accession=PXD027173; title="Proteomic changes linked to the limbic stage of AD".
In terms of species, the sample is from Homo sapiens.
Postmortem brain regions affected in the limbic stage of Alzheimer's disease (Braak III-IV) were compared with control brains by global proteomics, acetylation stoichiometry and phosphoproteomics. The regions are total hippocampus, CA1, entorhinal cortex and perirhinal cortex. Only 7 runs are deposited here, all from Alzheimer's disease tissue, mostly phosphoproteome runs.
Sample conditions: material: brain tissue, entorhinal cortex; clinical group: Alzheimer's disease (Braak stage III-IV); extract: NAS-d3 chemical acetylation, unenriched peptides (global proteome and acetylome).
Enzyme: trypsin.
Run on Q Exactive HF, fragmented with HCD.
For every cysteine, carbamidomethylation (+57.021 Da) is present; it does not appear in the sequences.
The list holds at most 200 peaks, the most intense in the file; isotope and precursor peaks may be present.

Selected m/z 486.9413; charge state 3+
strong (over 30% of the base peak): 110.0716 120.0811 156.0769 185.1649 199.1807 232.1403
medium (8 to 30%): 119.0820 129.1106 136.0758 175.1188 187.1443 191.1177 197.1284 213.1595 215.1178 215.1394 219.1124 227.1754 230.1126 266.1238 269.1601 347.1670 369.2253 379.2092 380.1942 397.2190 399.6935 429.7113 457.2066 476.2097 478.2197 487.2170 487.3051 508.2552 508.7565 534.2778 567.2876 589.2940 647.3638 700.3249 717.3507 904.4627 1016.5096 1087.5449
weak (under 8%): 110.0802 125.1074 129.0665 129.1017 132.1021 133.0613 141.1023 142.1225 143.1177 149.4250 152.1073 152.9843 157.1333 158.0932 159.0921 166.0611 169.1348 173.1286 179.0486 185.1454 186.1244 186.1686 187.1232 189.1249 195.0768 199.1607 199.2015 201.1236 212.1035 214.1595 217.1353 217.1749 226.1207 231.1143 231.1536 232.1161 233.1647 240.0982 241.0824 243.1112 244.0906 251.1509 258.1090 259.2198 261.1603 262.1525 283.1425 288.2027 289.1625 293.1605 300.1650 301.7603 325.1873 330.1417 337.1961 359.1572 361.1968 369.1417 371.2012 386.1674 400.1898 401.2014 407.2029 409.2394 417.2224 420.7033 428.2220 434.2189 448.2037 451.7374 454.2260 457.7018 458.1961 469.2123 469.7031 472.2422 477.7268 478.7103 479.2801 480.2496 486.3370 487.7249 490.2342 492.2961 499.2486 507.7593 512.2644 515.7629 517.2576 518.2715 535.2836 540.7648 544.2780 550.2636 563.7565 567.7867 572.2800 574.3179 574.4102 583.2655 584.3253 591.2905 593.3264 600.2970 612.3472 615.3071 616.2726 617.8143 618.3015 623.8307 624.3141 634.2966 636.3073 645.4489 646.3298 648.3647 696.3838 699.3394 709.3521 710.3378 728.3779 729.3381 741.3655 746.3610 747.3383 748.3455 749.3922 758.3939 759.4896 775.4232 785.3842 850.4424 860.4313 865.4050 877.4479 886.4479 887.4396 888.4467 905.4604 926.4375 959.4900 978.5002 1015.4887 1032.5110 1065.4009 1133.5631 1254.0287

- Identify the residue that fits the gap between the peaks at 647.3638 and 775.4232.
  Between the peaks lies a gap of 128.0594, matching glutamine (Q), for which the residue mass is 128.0586.

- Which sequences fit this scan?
  #1 LVLTQEQLHQLH	confident

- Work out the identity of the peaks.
  156.0769	y1 +H
269.1601	y2 +L
397.2190	y3 +Q
534.2778	y4 +H
647.3638	y5 +L
775.4232	y6 +Q
904.4627	y7 +E
1133.5631	y9 +TQ
567.2876	y9++
623.8307	y10++ +L
213.1595	b2 +LV
251.1509	y2-H2O
379.2092	y3-H2O
380.1942	y3-NH3
758.3939	y6-NH3
886.4479	y7-H2O
887.4396	y7-NH3
1015.4887	y8-NH3
507.7593	y8-H2O++
508.2552	y8-NH3++
185.1649	a2
359.1572	internal TQE
386.1674	internal QEQ
472.2422	internal LTQE
487.2170	internal TQEQ
492.2961	internal LHQL
499.2486	internal QEQL
110.0716	imm(H)
186.1686	a2 13C
508.7565	y8-NH3++ 13C
535.2836	y4 13C
567.7867	y9++ 13C
648.3647	y5 13C
905.4604	y7 13C

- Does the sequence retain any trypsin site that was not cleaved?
  Zero.